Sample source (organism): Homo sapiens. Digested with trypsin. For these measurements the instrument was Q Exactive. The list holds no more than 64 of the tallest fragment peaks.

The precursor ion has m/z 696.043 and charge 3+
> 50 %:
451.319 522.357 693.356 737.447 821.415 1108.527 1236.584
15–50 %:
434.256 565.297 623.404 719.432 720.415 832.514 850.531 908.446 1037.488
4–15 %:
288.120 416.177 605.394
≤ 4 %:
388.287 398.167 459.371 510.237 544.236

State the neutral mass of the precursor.
Multiplying (m/z − 1.00728) by 3 gives a neutral mass of 2085.107 Da.

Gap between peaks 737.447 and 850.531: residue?
Gap: 113.084 | Match: leucine or isoleucine (L/I) | Residue mass: 113.084

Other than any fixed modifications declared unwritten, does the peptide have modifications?
Yes, as follows: a TMTpro tag on the N-terminus and a TMTpro tag on K13.

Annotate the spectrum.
{"451.319": "y1+ +K[TMTpro]", "522.357": "y2+ +A", "623.404": "y3+ +T", "737.447": "y4+ +N", "850.531": "y5+ +I", "434.256": "b1+ +[TMTpro]-E", "565.297": "b2+ +M", "693.356": "b3+ +Q", "821.415": "b4+ +Q", "908.446": "b5+ +S", "1037.488": "b6+ +E", "1108.527": "b7+ +A", "1236.584": "b8+ +Q", "605.394": "y3-H2O+", "719.432": "y4-H2O+", "720.415": "y4-NH3+", "832.514": "y5-H2O+", "288.120": "int(SEA)", "416.177": "int(QSEA)"}

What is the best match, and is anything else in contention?
[TMTpro]-EMQQSEAQINTAK[TMTpro] (confidence 99%)

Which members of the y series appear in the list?
y1, y2, y3, y4 and y5.

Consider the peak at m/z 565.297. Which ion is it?
m/z 565.297 corresponds to b2+, i.e. the first 2 residues (EM), charge 1+.